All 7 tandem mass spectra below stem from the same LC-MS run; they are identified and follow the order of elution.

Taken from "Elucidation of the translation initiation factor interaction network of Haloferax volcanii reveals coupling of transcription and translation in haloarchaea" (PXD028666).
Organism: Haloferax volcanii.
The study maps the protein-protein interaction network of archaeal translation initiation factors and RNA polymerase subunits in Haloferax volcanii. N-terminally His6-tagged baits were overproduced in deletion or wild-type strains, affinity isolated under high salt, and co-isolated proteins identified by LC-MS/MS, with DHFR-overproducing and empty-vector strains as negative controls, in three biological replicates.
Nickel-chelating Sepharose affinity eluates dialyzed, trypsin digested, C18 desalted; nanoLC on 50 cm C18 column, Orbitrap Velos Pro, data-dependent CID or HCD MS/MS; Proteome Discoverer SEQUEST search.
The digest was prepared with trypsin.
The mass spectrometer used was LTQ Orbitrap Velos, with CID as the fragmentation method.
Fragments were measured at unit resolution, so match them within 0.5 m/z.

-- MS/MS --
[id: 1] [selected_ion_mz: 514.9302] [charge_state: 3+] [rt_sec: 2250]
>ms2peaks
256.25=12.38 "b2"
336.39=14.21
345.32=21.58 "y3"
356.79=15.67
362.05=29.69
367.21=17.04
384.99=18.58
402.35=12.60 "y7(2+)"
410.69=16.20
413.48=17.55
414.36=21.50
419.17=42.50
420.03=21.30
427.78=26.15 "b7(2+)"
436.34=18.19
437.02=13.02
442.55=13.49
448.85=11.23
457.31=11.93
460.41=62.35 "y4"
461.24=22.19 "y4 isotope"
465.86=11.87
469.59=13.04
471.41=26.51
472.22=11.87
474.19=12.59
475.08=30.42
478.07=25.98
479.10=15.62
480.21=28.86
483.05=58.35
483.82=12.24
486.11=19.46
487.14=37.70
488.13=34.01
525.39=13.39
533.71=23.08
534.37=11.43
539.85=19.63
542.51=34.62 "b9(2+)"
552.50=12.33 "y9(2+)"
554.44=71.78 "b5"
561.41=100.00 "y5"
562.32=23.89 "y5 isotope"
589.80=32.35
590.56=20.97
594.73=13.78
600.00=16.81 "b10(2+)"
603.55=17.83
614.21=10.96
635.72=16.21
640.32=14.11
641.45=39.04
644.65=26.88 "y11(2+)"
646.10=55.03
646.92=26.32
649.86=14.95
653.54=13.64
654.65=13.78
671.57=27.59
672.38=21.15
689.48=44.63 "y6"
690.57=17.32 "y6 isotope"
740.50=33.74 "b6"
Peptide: VRSPNWNQTDVAR
Confidence: almost certain, 99%
Protein: Sensor box protein (HVO_B0202, D4GPK3)
Location: 2-14
Order not shown by the fragments: V1-R2, S3-P4, V11-R13

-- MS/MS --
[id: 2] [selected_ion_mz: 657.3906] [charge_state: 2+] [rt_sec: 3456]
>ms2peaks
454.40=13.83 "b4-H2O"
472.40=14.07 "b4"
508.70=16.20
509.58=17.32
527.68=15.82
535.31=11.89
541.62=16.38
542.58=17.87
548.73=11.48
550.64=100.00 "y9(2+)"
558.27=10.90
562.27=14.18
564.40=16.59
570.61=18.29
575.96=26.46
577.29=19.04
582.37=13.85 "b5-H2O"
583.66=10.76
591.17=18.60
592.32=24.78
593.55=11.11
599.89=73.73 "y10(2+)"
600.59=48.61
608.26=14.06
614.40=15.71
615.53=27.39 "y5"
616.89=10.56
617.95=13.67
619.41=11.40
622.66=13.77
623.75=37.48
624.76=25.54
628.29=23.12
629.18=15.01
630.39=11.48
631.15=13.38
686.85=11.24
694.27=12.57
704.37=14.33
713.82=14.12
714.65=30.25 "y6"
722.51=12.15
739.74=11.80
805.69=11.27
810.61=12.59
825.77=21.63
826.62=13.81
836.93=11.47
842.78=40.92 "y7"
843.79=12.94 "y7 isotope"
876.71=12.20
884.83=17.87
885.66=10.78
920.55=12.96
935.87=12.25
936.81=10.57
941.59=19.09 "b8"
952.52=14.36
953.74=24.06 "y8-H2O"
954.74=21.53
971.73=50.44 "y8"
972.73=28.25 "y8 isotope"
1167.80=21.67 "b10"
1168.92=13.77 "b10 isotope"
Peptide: DVKEQVNKLLK
Confidence: almost certain, 99%
Order not shown by the fragments: N7-K8

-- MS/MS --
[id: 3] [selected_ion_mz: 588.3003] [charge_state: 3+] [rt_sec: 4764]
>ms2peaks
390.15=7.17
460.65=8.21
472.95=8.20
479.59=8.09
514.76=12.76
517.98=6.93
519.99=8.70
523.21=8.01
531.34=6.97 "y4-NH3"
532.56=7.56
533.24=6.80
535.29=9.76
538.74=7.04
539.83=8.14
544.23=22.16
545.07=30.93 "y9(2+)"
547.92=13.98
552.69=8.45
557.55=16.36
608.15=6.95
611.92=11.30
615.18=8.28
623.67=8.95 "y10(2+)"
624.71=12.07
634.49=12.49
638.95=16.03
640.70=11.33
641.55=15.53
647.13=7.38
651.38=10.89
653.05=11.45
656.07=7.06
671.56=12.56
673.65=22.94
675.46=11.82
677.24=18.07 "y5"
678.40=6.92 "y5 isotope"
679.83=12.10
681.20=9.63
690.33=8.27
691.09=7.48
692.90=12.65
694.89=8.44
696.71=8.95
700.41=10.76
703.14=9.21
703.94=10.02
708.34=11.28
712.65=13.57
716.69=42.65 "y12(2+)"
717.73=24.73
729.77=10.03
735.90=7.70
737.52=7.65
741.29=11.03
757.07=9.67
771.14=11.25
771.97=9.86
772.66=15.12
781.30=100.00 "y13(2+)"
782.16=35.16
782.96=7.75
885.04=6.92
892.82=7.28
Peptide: AMESVRPTITEELMR
Confidence: almost certain, 98%
Protein: CDC48 family AAA ATPase (FQA18_03900, A0A558GDU7)
Location: 699-713
Order not shown by the fragments: A1-M2, S4-V5, P7-T10, E11-R15

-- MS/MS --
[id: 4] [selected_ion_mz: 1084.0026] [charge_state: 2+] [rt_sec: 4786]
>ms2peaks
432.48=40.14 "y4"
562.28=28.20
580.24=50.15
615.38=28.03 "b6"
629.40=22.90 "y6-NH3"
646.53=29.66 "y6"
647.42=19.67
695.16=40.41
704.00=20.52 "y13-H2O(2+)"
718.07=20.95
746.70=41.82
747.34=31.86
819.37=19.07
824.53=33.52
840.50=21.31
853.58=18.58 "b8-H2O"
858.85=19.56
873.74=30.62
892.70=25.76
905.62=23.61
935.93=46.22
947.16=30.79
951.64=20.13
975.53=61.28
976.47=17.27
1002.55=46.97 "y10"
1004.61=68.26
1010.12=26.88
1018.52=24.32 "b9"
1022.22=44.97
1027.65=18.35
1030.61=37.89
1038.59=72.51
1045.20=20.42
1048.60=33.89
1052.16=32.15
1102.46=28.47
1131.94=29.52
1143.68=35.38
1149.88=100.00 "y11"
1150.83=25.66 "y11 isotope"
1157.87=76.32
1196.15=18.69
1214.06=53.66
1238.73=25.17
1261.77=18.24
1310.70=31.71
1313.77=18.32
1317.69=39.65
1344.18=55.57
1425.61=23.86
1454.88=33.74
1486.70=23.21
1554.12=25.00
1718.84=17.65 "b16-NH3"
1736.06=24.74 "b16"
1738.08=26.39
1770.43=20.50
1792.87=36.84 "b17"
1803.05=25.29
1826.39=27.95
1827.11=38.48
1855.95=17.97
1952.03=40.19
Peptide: NNIDGTQQM[+15.9949]FDAAVDVGVEK
Confidence: highly likely, 90%
Protein: NAD-dependent glucose-6-phosphate dehydrogenase (azf, D4GS48)
Location: 90-109
Order not shown by the fragments: N1-T6, Q7-M9, D11-V14, D15-V16, V18-K20

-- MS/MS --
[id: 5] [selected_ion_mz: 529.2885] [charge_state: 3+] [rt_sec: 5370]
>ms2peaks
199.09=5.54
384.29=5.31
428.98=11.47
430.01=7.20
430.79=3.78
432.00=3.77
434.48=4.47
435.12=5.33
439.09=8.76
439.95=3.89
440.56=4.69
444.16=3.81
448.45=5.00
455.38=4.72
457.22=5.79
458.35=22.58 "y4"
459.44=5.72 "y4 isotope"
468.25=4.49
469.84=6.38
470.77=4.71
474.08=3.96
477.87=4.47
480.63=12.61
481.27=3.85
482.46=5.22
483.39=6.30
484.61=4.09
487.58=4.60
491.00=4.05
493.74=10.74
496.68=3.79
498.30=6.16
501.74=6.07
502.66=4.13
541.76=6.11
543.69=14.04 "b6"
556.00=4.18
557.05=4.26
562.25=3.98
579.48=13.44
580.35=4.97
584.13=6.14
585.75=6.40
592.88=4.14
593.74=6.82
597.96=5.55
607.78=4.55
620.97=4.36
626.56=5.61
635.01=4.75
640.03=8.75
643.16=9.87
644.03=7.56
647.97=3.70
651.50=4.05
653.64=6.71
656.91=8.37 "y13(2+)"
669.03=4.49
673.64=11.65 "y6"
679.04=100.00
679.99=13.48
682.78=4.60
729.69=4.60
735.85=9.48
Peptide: DGTVLGAISVSQPVSR
Confidence: highly likely, 90%
Protein: Helix-turn-helix domain-containing protein (FQA18_09180, A0A558GAX7)
Location: 211-226
Order not shown by the fragments: D1-T3, V4-G6, A7-V10, S11-Q12, P13-R16

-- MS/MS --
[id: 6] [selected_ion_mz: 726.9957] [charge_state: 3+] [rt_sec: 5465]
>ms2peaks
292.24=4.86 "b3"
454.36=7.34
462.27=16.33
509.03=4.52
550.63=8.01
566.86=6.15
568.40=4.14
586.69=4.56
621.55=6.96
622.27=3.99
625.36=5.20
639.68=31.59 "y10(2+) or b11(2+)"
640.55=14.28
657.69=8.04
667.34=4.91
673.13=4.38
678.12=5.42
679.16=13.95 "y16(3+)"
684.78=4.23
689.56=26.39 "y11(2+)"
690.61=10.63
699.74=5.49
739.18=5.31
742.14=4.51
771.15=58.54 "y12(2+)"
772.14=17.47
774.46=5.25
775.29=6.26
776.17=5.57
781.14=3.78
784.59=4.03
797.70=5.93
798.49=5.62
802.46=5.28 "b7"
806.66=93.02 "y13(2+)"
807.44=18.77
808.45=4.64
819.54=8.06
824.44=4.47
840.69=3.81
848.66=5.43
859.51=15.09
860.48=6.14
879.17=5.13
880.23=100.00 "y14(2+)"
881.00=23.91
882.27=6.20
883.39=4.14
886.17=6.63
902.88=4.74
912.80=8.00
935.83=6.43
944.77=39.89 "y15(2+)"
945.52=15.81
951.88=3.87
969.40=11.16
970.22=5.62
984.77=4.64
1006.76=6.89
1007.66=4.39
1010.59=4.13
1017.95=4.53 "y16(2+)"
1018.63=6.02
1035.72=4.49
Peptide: SGFEFAYVM[+15.9949]DNLAEERER
Confidence: highly likely, 90%
Protein: Elongation factor 1-alpha (tef1a2, D4GWR0)
Location: 51-68
Order not shown by the fragments: S1-G2, V8-R18

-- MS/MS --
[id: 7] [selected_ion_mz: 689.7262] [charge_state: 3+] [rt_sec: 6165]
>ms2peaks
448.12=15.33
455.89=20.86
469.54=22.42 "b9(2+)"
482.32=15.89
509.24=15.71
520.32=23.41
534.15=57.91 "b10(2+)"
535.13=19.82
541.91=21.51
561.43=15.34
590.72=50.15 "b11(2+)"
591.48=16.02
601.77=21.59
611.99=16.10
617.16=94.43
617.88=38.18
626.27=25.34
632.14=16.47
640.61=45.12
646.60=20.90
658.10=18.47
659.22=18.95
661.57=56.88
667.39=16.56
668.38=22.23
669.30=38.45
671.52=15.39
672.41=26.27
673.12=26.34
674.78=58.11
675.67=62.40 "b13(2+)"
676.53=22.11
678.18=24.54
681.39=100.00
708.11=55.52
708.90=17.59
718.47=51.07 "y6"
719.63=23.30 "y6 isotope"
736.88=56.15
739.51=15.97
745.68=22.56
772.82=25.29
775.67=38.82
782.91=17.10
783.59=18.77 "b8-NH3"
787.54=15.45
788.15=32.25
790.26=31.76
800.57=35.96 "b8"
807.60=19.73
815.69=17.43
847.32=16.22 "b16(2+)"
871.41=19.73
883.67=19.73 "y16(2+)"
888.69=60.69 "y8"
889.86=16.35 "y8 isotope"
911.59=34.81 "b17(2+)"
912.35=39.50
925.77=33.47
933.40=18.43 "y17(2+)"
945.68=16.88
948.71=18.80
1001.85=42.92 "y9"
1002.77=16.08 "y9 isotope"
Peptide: TTVSRALAHELGLPFVEVK
Confidence: almost certain, 99%
Order not shown by the fragments: S4-A8, G12-L13, P14-V16, V18-K19